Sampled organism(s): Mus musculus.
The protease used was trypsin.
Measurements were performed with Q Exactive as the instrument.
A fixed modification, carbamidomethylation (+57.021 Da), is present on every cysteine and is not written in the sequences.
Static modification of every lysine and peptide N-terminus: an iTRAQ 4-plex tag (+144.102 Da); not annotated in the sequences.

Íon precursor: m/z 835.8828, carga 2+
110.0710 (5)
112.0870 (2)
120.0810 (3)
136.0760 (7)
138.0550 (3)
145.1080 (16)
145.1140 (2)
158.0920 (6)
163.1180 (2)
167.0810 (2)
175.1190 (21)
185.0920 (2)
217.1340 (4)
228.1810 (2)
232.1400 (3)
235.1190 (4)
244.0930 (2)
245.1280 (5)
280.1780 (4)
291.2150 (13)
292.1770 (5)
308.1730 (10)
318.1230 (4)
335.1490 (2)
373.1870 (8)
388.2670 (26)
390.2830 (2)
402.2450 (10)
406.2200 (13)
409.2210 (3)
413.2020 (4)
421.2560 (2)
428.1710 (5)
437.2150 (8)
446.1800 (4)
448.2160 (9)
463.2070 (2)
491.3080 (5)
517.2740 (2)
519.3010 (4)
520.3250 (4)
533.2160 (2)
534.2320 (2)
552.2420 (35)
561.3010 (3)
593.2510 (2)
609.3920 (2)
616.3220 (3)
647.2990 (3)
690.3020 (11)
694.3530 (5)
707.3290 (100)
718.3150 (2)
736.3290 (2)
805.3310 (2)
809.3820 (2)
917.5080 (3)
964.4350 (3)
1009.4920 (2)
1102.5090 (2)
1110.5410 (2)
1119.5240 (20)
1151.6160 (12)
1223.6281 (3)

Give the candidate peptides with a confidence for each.
YEDPSIDPFQCR - 99%

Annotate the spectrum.
112.0870  immonium R-NH3
120.0810  immonium F
136.0760  immonium Y
145.1080  intact tag
158.0920  y1-NH3
167.0810  int(PS-H2O)
175.1190  y1
185.0920  int(PS)
217.1340  int(PF-CO)
245.1280  int(PF)
280.1780  a1
308.1730  b1
318.1230  y2-NH3
335.1490  y2
373.1870  int(PFQ)
409.2210  a2
413.2020  int(DPSI)
437.2150  b2
446.1800  y3-NH3
463.2070  y3
533.2160  int(PFQC)
534.2320  b3-H2O
552.2420  b3
593.2510  y4-NH3
690.3020  y5-NH3
707.3290  y5
718.3150  b5-H2O
736.3290  b5
805.3310  y6-NH3
964.4350  b7
1119.5240  y9

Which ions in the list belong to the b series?
b1, b2, b3, b5 and b7.

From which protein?
Alpha-1-antitrypsin 1-6 (Serpina1f, Q9DCQ7), residues 31 to 42.

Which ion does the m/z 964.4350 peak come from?
It is b7 at m/z 964.4350: the first 7 residues (YEDPSID), charge 1+.

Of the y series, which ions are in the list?
y1, y2, y3, y5 and y9.